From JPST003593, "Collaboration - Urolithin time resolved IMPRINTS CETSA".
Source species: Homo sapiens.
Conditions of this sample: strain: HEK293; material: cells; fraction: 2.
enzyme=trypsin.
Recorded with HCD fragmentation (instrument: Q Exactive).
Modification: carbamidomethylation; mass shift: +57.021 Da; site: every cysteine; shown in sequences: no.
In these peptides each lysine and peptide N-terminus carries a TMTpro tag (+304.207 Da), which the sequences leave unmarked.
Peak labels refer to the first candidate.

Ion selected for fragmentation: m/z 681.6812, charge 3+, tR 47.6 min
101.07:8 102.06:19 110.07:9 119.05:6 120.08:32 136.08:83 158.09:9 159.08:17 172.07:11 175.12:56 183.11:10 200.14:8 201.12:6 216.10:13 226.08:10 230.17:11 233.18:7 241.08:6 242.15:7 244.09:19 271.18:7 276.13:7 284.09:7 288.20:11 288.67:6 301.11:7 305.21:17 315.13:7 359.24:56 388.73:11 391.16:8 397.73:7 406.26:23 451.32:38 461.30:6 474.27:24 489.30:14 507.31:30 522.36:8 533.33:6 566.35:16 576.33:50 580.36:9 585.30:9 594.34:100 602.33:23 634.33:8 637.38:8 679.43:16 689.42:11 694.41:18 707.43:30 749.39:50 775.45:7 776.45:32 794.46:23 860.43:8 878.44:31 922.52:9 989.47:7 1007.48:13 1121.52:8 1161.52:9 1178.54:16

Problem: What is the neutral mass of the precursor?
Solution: Result 2042.022 Da; calc: (m/z − 1.00728) × 3.

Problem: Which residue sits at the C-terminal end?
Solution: Residue: arginine (R).

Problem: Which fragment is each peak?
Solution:
m/z 175.12: y(1) +R
m/z 288.20: y(2) +I
m/z 359.24: y(3) +A
m/z 474.27: y(4) +D
m/z 602.33: y(5) +Q
m/z 749.39: y(6) +F
m/z 878.44: y(7) +E
m/z 1007.48: y(8) +E
m/z 1121.52: y(9) +N
m/z 1178.54: y(10) +G
m/z 406.26: b(1) +T
m/z 507.31: b(2) +T
m/z 594.34: b(3) +S
m/z 707.43: b(4) +I
m/z 794.46: b(5) +S
m/z 922.52: b(7) +AG
m/z 158.09: y(1)-NH3
m/z 271.18: y(2)-NH3
m/z 585.30: y(5)-NH3
m/z 860.43: y(7)-H2O
m/z 989.47: y(8)-H2O
m/z 1161.52: y(10)-NH3
m/z 489.30: b(2)-H2O
m/z 576.33: b(3)-H2O
m/z 689.42: b(4)-H2O
m/z 776.45: b(5)-H2O
m/z 566.35: a(3)
m/z 679.43: a(4)
m/z 159.08: int. SA
m/z 172.07: int. GN
m/z 183.11: int. SI-H2O
m/z 201.12: int. SI
m/z 216.10: int. SAG
m/z 226.08: int. NE-H2O
m/z 244.09: int. NE
m/z 276.13: int. FQ
m/z 301.11: int. GNE
m/z 315.13: int. QDA
m/z 391.16: int. FQD
m/z 101.07: Imm-Q
m/z 102.06: Imm-E
m/z 120.08: Imm-F
m/z 305.21: whole tag

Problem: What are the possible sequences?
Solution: TTSISAGNEEFQDAIR
Assignment confidence: 99%
Other contenders: none

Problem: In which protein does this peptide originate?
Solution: Centrosomal protein of 76 kDa (CEP76, Q8TAP6), residues 569 to 584.

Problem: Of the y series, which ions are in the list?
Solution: y1, y2, y3, y4, y5, y6, y7, y8, y9 and y10.

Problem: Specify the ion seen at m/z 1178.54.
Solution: At m/z 1178.54 the ion is y(10), which denotes the last 10 residues (GNEEFQDAIR), charge 1+.